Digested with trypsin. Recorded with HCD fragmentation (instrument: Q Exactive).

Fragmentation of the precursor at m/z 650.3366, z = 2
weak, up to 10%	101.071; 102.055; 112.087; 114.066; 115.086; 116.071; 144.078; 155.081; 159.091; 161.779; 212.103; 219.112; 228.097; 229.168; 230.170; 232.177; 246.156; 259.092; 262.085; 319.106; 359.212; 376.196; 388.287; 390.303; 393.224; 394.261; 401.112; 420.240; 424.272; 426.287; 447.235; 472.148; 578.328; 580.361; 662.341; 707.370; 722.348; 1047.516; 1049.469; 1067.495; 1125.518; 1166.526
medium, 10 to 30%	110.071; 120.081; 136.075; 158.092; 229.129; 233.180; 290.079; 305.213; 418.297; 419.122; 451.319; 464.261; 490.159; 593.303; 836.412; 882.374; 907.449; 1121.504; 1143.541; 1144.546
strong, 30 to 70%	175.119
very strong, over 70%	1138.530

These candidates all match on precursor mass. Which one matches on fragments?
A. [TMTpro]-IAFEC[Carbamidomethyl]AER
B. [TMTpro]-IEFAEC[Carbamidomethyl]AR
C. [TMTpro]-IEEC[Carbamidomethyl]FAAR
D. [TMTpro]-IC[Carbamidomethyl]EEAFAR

Option: D; peptide: [TMTpro]-IC[Carbamidomethyl]EEAFAR.

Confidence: firm, 99%
Ions assigned: {"Imm-E": 102.055, "Imm-R-17": 112.087, "Imm-F": 120.081, "y1-17": 158.092, "y1": 175.119, "y2-17": 229.129, "y2": 246.156, "cleaved tag": 305.213, "y3-17": 376.196, "a1": 390.303, "y3": 393.224, "internal-C[Carbamidomethyl]EE-18": 401.112, "b1": 418.297, "internal-C[Carbamidomethyl]EE": 419.122, "y4-17": 447.235, "y4": 464.261, "internal-C[Carbamidomethyl]EEA": 490.159, "b2": 578.328, "y5": 593.303, "b3": 707.370, "y6": 722.348, "b4": 836.412, "y7": 882.374, "b5": 907.449}